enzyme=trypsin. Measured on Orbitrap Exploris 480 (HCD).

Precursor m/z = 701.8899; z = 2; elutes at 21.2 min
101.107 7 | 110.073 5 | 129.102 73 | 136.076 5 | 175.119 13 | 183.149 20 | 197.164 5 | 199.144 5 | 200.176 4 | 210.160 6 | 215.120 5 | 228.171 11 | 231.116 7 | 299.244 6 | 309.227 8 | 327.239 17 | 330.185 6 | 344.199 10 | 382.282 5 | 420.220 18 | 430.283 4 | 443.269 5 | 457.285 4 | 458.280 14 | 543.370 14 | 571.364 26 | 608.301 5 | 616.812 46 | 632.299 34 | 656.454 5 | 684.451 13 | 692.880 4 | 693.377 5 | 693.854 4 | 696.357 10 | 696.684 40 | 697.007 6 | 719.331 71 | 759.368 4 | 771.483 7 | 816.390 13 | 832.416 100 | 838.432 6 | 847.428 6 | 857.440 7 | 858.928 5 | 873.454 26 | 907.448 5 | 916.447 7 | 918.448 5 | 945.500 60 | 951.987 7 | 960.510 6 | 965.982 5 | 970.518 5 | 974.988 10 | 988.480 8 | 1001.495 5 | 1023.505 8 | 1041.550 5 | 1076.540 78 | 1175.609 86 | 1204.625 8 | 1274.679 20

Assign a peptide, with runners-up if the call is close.
  KVVMIISPDSTGR [99%]

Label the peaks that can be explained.
832.416 (y(8)), 1175.609 (y(11)), 1076.540 (y(10)), 719.331 (y(7)), 945.500 (y(9)), 632.299 (y(6)), 571.364 (b(5)), 1274.679 (y(12)), 420.220 (y(4)), 327.239 (b(3)), 543.370 (a(5)), 458.280 (b(4)), 175.119 (y(1)), 684.451 (b(6)), 228.171 (b(2)), 344.199 (VMI internal), 309.227 (b(3)-18), 231.116 (VM internal), 771.483 (b(7)), 101.107 (a(1)), 330.185 (VVM internal), 299.244 (a(3)), 210.160 (b(2)-18), 199.144 (VV internal), 656.454 (a(6)), 693.377 (prec-17^2), 443.269 (VVMI internal), 457.285 (VMII internal), 692.880 (prec-18^2), 430.283 (a(4)), 200.176 (a(2))